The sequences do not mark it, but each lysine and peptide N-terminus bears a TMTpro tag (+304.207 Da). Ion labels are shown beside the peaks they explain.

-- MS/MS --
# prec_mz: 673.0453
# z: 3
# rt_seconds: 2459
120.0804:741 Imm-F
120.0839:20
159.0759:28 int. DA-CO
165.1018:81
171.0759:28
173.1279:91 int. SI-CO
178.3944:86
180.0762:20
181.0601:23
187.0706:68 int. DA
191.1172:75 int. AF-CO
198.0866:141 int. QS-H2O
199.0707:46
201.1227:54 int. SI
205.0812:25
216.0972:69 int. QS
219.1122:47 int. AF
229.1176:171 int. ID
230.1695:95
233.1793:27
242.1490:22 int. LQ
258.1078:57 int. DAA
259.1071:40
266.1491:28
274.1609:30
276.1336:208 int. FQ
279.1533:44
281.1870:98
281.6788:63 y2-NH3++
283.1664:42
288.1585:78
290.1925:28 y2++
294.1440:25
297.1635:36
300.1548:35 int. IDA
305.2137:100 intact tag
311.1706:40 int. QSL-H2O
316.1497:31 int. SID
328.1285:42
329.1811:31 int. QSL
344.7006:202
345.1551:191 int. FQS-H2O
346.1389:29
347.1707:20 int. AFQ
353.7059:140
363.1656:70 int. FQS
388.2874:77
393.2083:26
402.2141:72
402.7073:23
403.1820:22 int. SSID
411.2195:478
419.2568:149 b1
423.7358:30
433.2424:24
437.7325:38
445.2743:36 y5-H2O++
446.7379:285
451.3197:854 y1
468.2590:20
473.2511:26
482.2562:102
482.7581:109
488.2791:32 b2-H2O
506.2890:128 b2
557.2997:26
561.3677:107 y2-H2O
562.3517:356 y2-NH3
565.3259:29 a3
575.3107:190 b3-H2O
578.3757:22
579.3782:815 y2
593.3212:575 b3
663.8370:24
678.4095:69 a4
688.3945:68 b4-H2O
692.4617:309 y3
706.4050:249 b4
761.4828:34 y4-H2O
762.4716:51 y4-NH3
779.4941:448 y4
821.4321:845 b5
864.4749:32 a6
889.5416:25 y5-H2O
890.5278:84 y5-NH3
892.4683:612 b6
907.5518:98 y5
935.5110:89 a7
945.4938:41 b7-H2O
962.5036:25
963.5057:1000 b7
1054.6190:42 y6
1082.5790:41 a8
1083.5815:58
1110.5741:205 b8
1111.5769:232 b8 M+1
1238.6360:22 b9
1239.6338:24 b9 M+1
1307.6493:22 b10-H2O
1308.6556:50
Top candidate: NSSIDAAFQSLQK (confidence 0.99)
Modified residues: only the fixed ones; Formula: C76[13C]14H147N19[15N]4O28; Monoisotopic mass: 2016.1137 Da; Intensity explained: 79%; Cleavages seen: 12 of 12; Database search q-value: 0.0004; Precursor neutral mass: 2016.114 Da; Order taken from the database: none

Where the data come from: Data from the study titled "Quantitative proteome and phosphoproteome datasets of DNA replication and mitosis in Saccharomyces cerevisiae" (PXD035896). Biological source: Saccharomyces cerevisiae. Sample details: strain: W303; material: cells; genotype: wild type; medium: YEPD (yeast extract, peptone, glucose); method: TMT isobaric labelling. Proteins were cut into peptides with trypsin. Fragmented using HCD.